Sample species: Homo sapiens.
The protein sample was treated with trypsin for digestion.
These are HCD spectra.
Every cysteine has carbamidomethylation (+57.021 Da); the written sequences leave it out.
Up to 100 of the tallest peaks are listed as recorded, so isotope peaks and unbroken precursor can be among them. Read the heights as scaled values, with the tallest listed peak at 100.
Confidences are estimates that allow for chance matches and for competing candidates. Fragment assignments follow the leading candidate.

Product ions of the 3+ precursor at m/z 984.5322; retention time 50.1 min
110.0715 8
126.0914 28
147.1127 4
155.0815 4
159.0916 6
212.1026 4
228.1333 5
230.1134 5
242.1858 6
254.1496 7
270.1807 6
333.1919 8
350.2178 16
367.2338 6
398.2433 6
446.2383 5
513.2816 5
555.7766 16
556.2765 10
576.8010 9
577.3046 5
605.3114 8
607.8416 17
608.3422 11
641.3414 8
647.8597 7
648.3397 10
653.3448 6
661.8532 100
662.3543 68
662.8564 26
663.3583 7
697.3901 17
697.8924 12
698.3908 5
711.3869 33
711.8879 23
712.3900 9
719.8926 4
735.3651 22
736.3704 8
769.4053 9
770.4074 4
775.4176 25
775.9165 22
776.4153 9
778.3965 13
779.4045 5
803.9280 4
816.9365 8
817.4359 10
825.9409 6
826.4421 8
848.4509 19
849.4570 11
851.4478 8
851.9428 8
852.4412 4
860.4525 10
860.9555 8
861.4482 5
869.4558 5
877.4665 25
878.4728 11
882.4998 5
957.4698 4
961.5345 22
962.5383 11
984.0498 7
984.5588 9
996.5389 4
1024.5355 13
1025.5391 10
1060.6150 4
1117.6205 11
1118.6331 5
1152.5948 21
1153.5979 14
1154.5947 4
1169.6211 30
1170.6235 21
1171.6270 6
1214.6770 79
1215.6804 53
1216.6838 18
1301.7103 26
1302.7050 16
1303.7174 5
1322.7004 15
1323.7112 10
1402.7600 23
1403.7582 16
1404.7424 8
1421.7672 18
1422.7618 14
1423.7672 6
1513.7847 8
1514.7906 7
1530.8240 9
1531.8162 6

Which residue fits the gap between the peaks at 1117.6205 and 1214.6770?
They sit 97.0565 apart, and that matches proline (P) (residue mass 97.0528).

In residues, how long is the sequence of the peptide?
Number of residues: 25.

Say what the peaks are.
y1 = 147.11; y2 = 333.19; y5 = 648.34; y6 = 735.37; y7 = 848.45; y8 = 961.53; y10 = 1117.62; y11 = 1214.68; y11(2+) = 607.84; y12 = 1301.71; y13 = 1402.76; y14 = 1530.82; b3 = 350.22; b4 = 513.28; b5 = 641.34; b6 = 778.40; b7 = 877.47; b8 = 1024.54; b9 = 1152.59; b9(2+) = 576.80; b10 = 1322.70; b10(2+) = 661.85; b11 = 1421.77; b11(2+) = 711.39; b12(2+) = 775.42; b13(2+) = 825.94; b14(2+) = 869.46; y14-NH3 = 1513.78; b10-NH3(2+) = 653.34; b11-NH3 = 1404.74; b13-H2O(2+) = 816.94; a8 = 996.54; int PG = 155.08; int QT-H2O = 212.10; int VQ = 228.13; int QT = 230.11; int K(ac)V-CO = 242.19; int PGV = 254.15; int K(ac)V = 270.18; int PGVL = 367.23; int FQK(ac) = 446.24; H immonium = 110.07; K(ac)-NH3 immonium = 126.09; W immonium = 159.09; b9(2+) 13C = 577.30; y11(2+) 13C = 608.34; b10(2+) 13C = 662.35; b10(2+) 13C2 = 662.86; b10(2+) 13C3 = 663.36; b11(2+) 13C = 711.89; b11(2+) 13C2 = 712.39; y6 13C = 736.37; b12(2+) 13C = 775.92; b12(2+) 13C2 = 776.42; b6 13C = 779.40; b13-H2O(2+) 13C = 817.44; b13(2+) 13C = 826.44; y7 13C = 849.46; b7 13C = 878.47; y8 13C = 962.54; b8 13C = 1025.54; y10 13C = 1118.63; b9 13C = 1153.60; b9 13C2 = 1154.59; y11 13C = 1215.68; y11 13C2 = 1216.68; y12 13C = 1302.71; y12 13C2 = 1303.72; b10 13C = 1323.71; y13 13C = 1403.76; b11 13C = 1422.76; b11 13C2 = 1423.77; y14-NH3 13C = 1514.79; y14 13C = 1531.82

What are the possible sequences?
LVHYQHVFQK(ac)VQTSPGVLLSSDLWK [99%]

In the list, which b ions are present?
b3, b4, b5, b6, b7, b8, b9, b10, b11, b12, b13 and b14.

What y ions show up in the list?
y1, y2, y5, y6, y7, y8, y10, y11, y12, y13 and y14.

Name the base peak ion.
m/z 661.8532 is due to b10(2+), that is, the first 10 residues (LVHYQHVFQK), charge 2+.